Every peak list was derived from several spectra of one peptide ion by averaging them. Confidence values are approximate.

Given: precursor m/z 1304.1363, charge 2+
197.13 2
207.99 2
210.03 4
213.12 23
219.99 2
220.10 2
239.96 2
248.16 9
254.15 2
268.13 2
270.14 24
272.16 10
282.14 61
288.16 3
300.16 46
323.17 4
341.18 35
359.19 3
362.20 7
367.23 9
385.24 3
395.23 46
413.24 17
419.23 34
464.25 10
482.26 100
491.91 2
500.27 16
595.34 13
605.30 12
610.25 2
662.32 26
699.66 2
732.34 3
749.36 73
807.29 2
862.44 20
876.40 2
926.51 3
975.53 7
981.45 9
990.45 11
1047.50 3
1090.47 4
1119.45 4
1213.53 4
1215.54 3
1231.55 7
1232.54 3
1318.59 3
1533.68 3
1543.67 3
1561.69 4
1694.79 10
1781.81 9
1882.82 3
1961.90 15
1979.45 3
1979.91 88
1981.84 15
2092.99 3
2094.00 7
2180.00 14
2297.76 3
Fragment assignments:
* 248.16 = y2
* 362.20 = y3
* 419.23 = y4
* 605.30 = y5
* 662.32 = y6
* 749.36 = y7
* 862.44 = y8
* 975.53 = y9
* 1882.82 = y18
* 272.16 = b3
* 359.19 = b4
* 732.34 = y7-NH3
* 254.15 = b3-H2O
* 341.18 = b4-H2O
* 270.14 = internal TVS-H2O
* 288.16 = internal TVS
Match: ATVSLPRSC[Carbamidomethyl]AAAGTEC[Carbamidomethyl]LISGWGNTK (prob. 90%)
Mods: carbamidomethylation on C9 and carbamidomethylation on C16; Elemental formula: C109H179N33O37S2; Explained intensity: 31%; Order not shown by the fragments: A1-V3, L5-R7, S8-C16, T24-K25

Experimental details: Species: Escherichia coli. The fragmentation method was HCD.